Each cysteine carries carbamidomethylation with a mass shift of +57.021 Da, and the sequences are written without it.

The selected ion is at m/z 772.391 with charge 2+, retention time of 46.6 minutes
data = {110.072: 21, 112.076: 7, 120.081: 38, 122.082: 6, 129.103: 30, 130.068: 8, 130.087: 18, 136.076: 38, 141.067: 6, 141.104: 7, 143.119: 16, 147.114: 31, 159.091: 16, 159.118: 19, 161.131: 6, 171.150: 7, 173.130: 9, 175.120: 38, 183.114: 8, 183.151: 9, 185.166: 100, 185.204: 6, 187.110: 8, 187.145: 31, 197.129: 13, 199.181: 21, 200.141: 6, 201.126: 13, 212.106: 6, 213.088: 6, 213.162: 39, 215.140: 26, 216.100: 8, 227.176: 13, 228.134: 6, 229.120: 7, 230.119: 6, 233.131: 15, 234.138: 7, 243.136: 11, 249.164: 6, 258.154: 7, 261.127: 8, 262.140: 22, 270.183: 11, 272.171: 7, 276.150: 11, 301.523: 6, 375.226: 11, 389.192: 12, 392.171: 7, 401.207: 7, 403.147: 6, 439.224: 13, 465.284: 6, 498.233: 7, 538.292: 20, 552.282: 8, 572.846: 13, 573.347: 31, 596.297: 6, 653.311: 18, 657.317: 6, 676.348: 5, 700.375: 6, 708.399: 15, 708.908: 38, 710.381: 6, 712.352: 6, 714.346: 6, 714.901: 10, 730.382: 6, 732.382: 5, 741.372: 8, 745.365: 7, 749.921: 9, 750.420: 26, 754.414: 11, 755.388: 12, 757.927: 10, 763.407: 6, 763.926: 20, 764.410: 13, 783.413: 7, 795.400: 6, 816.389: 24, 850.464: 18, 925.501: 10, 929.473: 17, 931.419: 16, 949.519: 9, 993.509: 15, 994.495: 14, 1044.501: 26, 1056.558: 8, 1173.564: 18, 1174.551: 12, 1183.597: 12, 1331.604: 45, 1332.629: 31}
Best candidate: VLGTEDLYDYIDK - 99%
Modified residues: none
Elemental formula: C70H106N14O25
Calculated mass: 1542.7454 Da
Share of listed intensity explained: 33%
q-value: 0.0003
From protein: Casein kinase II subunit alpha (CSNK2A1, P68400)
Residues: 248-260
Species: Homo sapiens
Peak labels:
* 129.103 = y1-H2O
* 130.087 = y1-NH3
* 136.076 = immonium Y
* 147.114 = y1
* 185.166 = a2
* 213.162 = b2
* 262.140 = y2
* 270.183 = b3
* 375.226 = y3
* 401.207 = internal LGTE
* 403.147 = internal GTED
* 538.292 = y4
* 653.311 = y5
* 657.317 = y11-H2O++
* 710.381 = b7-H2O
* 714.346 = y12-NH3++
* 816.389 = y6
* 929.473 = y7
* 1044.501 = y8
* 1331.604 = y11

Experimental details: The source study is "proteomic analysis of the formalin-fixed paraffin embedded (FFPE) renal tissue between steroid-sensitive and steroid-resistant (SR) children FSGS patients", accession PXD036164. Taxonomy: Homo sapiens. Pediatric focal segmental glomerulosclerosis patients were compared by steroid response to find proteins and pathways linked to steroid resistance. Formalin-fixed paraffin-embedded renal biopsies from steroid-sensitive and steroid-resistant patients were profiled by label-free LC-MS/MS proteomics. Sample details: material: kidney biopsy, formalin-fixed paraffin-embedded; clinical group: focal segmental glomerulosclerosis (children). enzyme=trypsin. Data were collected with HCD fragmentation on Q Exactive HF.